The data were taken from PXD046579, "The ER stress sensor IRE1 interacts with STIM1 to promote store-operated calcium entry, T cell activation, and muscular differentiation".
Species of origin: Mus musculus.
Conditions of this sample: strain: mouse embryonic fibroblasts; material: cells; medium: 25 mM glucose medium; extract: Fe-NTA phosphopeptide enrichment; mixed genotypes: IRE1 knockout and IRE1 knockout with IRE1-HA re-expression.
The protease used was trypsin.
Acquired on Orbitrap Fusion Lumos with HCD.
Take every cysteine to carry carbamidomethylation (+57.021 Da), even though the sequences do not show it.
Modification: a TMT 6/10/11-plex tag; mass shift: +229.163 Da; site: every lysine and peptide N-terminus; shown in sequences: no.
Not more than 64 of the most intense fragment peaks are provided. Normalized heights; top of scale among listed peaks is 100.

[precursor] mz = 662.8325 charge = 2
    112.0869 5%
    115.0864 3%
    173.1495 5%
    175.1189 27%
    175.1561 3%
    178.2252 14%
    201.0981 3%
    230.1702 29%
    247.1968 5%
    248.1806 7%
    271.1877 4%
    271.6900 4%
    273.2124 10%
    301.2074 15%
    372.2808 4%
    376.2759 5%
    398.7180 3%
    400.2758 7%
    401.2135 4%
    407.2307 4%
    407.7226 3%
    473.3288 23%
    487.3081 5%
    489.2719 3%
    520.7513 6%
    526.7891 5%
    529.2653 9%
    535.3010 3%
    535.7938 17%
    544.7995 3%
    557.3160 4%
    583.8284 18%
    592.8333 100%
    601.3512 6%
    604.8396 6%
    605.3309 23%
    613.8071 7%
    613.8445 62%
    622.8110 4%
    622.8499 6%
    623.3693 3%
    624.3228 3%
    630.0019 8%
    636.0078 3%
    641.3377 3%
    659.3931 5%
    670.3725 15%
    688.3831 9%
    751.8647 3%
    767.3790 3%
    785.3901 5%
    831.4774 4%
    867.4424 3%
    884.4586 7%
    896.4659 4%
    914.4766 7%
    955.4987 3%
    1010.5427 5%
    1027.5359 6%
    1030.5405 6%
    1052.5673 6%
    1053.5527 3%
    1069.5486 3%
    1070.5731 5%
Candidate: AVSGGS[+79.9663]PERR, 99%
PTMs: phosphorylation on S6
Monoisotopic mass: 1323.6499 Da
Cleavages seen: 6 of 9
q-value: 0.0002
Source protein: Coiled-coil domain-containing protein 120 (Ccdc120, A2AEV7)
Location: 248-257
Taxon: Mus musculus
Stretches of unproven order: P7-R9
Annotation: {"112.09": "imm(R-NH3)", "175.12": "y1", "230.17": "whole tag", "273.21": "a1", "301.21": "b1", "372.28": "a2", "400.28": "b2", "487.31": "b3", "526.79": "b9-H3PO4 2+", "557.32": "y4", "601.35": "b5", "613.84": "prec-H3PO4 2+", "670.37": "b6-H3PO4", "896.47": "b8-H3PO4", "1052.57": "b9-H3PO4"}